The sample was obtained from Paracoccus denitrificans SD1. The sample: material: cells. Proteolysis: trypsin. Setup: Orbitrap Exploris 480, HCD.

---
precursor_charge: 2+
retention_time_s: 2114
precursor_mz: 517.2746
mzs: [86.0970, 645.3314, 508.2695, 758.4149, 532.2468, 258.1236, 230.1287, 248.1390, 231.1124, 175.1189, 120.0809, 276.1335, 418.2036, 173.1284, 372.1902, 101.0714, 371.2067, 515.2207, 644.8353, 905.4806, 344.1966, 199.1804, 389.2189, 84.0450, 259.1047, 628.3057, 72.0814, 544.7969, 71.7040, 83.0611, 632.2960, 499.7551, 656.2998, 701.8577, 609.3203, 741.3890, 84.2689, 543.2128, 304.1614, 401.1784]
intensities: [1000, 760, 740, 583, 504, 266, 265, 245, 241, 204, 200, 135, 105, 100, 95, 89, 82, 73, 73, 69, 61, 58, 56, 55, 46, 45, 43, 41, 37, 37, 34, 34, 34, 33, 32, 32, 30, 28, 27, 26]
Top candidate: QFILNNER [near certain]
Theoretical neutral mass: 1032.5352 Da
Bonds covered: 7 of 7
Organism: Paracoccus denitrificans
Residues whose order the peaks leave open: none
Identified fragments: 175.1189 is y1 +R, 304.1614 is y2 +E, 418.2036 is y3 +N, 532.2468 is y4 +N, 645.3314 is y5 +L, 758.4149 is y6 +I, 905.4806 is y7 +F, 276.1335 is b2 +QF, 389.2189 is b3 +I, 401.1784 is y3-NH3, 515.2207 is y4-NH3, 628.3057 is y5-NH3, 741.3890 is y6-NH3, 258.1236 is b2-H2O, 259.1047 is b2-NH3, 371.2067 is b3-H2O, 372.1902 is b3-NH3, 101.0714 is a1, 248.1390 is a2, 508.2695 is parent-H2O^2, 84.0450 is imm. E-H2O, 86.0970 is imm. L/I, 120.0809 is imm. F